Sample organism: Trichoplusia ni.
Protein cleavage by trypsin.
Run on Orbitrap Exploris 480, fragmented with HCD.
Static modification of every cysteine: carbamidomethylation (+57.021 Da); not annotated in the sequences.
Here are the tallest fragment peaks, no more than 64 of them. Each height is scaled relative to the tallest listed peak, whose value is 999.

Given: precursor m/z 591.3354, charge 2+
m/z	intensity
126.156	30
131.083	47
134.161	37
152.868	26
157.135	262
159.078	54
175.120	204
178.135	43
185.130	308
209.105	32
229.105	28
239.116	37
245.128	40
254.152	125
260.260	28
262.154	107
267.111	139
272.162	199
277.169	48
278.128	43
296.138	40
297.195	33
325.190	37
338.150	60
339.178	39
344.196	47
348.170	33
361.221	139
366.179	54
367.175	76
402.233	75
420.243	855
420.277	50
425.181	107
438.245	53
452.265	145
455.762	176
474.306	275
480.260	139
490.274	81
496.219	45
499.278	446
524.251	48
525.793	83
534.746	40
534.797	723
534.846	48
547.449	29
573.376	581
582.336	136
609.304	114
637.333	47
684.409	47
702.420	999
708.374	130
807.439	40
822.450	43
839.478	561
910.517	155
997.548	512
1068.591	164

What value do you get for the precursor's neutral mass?
The m/z less the proton mass (1.00728), all multiplied by 2, is 1180.656 Da.

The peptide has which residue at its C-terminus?
Residue: arginine (R).

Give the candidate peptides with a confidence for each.
IASAHEVIVSR
Confidence in the match: 99%

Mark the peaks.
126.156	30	?
131.083	47	internal AS-CO
134.161	37	?
152.868	26	?
157.135	262	a2
159.078	54	internal AS
175.120	204	y1
178.135	43	?
185.130	308	b2
209.105	32	internal AH
229.105	28	?
239.116	37	internal HE-CO
245.128	40	y2-NH3
254.152	125	b3-H2O
260.260	28	?
262.154	107	y2
267.111	139	internal HE
272.162	199	b3
277.169	48	?
278.128	43	internal SAH-H2O
296.138	40	internal SAH
297.195	33	?
325.190	37	b4-H2O
338.150	60	internal AHE
339.178	39	?
344.196	47	y3-NH3
348.170	33	internal HEV-H2O
361.221	139	y3
366.179	54	internal HEV
367.175	76	internal ASAH
402.233	75	?
420.243	855	y7^2+
420.277	50	?
425.181	107	internal SAHE
438.245	53	?
452.265	145	a5
455.762	176	y8^2+
474.306	275	y4
480.260	139	b5
490.274	81	y9-H2O^2+
496.219	45	?
499.278	446	y9^2+
524.251	48	?
525.793	83	y10-H2O^2+
534.746	40	?
534.797	723	y10^2+
534.846	48	?
547.449	29	?
573.376	581	y5
582.336	136	prec-H2O^2+
609.304	114	b6
637.333	47	?
684.409	47	y6-H2O
702.420	999	y6
708.374	130	b7
807.439	40	?
822.450	43	y7-NH3
839.478	561	y7
910.517	155	y8
997.548	512	y9
1068.591	164	y10

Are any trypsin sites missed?
There are none.

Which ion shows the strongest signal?
The ion y6 accounts for m/z 702.420: the last 6 residues (EVIVSR), charge 1+.